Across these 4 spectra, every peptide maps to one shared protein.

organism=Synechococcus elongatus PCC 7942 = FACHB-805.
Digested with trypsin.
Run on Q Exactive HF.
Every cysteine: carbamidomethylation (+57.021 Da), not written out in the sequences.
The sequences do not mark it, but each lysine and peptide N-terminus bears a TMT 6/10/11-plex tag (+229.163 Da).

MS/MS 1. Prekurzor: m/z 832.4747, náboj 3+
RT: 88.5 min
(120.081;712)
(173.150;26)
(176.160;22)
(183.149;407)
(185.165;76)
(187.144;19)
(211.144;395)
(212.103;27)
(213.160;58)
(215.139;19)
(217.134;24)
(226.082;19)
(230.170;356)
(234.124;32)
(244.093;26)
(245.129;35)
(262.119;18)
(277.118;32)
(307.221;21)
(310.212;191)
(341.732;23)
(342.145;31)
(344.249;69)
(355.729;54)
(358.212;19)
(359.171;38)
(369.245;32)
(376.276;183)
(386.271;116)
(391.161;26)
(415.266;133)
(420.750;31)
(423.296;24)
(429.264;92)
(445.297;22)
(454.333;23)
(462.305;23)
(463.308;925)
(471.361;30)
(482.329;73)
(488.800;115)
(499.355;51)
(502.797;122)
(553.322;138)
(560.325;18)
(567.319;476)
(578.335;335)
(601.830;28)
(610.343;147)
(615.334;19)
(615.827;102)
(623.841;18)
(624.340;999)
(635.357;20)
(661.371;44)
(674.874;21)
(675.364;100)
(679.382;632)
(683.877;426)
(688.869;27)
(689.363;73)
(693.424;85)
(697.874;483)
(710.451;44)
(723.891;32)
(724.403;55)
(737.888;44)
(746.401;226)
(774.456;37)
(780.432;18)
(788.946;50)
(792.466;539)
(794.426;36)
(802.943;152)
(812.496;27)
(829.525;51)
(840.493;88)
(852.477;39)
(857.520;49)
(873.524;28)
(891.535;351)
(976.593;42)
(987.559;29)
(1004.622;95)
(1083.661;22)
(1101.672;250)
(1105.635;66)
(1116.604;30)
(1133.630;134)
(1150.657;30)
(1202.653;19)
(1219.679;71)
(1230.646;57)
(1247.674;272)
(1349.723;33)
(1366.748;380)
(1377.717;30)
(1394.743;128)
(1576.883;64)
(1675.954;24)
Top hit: RLPNFFENFPIVLTDSK
Estimated confidence: secure
Peak identities: 120.081 immonium F, 183.149 internal LP-CO, 185.165 internal IV-CO, 187.144 internal LT-CO, 211.144 internal LP, 212.103 internal PN, 213.160 internal IV, 215.139 internal LT, 217.134 internal FP-CO, 226.082 internal EN-H2O, 230.170 whole tag, 234.124 internal NF-CO, 244.093 internal EN, 245.129 internal FP, 262.119 internal NF, 277.118 internal FE, 310.212 internal PIV, 355.729 b4^2, 358.212 internal FPI, 359.171 internal PNF, 376.276 y1, 386.271 b1, 391.161 internal FEN, 420.750 b5-NH3^2, 423.296 internal PIVL, 429.264 b5^2, 445.297 y2-H2O, 463.308 y2, 471.361 a2, 482.329 b2-NH3, 499.355 b2, 502.797 b6^2, 560.325 y3-H2O, 567.319 b7^2, 578.335 y3, 615.334 b8-H2O^2, 615.827 b8-NH3^2, 624.340 b8^2, 661.371 y4-H2O, 679.382 y4, 688.869 b9-H2O^2, 689.363 b9-NH3^2, 693.424 b4-NH3, 697.874 b9^2, 710.451 b4, 737.888 b10-NH3^2, 746.401 b10^2, 774.456 y5-H2O, 792.466 y5, 794.426 b11-NH3^2, 802.943 b11^2, 829.525 a5, 840.493 b5-NH3, 852.477 b12^2, 857.520 b5, 873.524 y6-H2O, 891.535 y6, 987.559 b6-NH3, 1004.622 y7, 1083.661 y8-H2O, 1101.672 y8, 1105.635 a7, 1116.604 b7-NH3, 1133.630 b7, 1219.679 a8, 1230.646 b8-NH3, 1247.674 b8, 1366.748 a9, 1377.717 b9-NH3, 1394.743 b9

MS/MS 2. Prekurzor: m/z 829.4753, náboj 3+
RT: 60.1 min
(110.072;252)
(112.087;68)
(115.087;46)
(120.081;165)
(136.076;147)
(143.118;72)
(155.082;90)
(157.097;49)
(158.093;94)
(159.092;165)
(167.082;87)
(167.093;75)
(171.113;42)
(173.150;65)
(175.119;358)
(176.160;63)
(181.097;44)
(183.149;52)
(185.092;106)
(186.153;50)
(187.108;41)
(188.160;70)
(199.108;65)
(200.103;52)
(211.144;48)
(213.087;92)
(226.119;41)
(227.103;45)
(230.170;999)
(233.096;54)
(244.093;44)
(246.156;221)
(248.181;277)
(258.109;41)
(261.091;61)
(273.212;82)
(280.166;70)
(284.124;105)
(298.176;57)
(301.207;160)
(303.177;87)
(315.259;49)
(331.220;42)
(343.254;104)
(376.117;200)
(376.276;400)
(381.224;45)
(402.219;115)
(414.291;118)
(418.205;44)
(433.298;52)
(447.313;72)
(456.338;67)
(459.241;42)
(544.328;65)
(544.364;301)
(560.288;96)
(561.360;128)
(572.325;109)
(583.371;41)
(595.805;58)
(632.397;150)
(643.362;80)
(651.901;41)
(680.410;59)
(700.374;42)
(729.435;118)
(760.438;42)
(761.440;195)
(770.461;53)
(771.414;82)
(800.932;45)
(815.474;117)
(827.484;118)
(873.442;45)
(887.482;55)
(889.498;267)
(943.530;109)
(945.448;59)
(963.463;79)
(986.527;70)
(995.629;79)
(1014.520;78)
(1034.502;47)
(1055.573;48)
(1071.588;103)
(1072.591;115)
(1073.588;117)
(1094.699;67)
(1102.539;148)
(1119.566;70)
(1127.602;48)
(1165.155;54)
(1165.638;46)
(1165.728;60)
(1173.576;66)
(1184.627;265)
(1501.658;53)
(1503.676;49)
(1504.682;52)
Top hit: GDGIAQGWLGHAVFKDK
Estimated confidence: secure
Peak identities: 110.072 immonium H, 120.081 immonium F, 159.092 immonium W, 230.170 whole tag, 246.156 y2^2, 376.276 y1, 402.219 b2, 459.241 b3, 544.328 a4, 572.325 b4, 583.371 y6^2, 643.362 b5, 651.901 y7^2, 680.410 y8^2, 771.414 b6, 986.527 a8, 995.629 y4, 1014.520 b8, 1094.699 y5, 1127.602 b9, 1165.728 y6, 1184.627 b10

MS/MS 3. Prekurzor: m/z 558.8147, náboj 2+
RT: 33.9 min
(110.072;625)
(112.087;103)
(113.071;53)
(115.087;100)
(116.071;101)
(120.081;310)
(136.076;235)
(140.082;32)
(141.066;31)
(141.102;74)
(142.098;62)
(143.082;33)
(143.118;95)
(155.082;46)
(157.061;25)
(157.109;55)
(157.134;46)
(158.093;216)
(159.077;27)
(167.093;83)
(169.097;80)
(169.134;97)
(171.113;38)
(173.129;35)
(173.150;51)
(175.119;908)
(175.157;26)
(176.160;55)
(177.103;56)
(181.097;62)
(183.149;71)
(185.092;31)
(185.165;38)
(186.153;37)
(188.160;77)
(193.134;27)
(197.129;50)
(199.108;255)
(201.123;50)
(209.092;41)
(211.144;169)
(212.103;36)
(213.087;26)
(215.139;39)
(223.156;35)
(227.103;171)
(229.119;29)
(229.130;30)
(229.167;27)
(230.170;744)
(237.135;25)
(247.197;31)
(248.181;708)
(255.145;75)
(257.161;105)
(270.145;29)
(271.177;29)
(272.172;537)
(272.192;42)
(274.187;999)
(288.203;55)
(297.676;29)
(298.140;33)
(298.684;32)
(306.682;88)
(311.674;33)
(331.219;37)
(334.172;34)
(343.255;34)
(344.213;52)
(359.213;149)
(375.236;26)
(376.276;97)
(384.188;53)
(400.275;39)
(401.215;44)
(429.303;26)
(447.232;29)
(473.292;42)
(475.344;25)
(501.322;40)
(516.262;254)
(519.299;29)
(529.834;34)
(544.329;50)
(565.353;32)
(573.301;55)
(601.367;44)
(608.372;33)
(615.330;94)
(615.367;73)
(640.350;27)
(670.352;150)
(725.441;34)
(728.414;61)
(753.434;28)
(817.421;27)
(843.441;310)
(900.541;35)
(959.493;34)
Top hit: NGDVLDVR
Estimated confidence: secure
Peak identities: 112.087 immonium R-NH3, 157.109 y1-H2O, 158.093 y1-NH3, 175.119 y1, 230.170 whole tag, 257.161 y2-NH3, 274.187 y2, 344.213 b1, 516.262 b3, 601.367 y5, 615.330 b4, 728.414 b5, 843.441 b6

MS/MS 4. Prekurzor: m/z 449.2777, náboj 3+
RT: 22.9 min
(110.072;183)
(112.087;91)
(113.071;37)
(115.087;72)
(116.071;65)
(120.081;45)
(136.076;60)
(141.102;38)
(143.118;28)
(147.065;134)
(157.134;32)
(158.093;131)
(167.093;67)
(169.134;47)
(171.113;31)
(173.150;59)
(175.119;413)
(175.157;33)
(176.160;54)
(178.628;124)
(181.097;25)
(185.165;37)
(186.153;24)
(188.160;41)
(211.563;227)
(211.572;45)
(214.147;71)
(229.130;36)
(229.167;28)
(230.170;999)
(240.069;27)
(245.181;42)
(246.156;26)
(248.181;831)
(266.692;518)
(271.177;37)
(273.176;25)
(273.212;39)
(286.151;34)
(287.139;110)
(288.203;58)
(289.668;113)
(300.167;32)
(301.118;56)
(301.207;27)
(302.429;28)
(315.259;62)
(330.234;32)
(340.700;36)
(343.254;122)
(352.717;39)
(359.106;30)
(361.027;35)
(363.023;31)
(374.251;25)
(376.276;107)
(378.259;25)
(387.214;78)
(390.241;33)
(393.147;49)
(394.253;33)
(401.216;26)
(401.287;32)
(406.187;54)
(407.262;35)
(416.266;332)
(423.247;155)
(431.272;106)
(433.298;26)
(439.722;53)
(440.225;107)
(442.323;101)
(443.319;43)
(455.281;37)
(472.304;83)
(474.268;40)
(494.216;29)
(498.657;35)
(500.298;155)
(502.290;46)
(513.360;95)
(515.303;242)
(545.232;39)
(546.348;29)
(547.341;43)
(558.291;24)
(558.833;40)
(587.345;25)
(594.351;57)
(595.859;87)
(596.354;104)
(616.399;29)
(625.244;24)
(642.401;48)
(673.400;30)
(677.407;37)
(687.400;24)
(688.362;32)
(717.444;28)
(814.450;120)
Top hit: LGDPTTRK
Estimated confidence: probable
Peak identities: 112.087 immonium R-NH3, 230.170 whole tag, 266.692 y2^2, 315.259 a1, 343.254 b1, 376.276 y1, 407.262 y5-H2O^2, 416.266 y5^2, 502.290 y7^2, 515.303 b3, 594.351 b4-H2O, 616.399 y3-NH3, 717.444 y4-NH3, 814.450 b6

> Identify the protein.
Photosystem II CP47 reaction center protein (psbB, P31094).

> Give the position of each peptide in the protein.
GDGIAQGWLGHAVFKDK (333-349), NGDVLDVR (350-357), RLPNFFENFPIVLTDSK (358-374), LGDPTTRK (498-505).

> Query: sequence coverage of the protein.
They account for 50 of the protein's 508 residues (10%).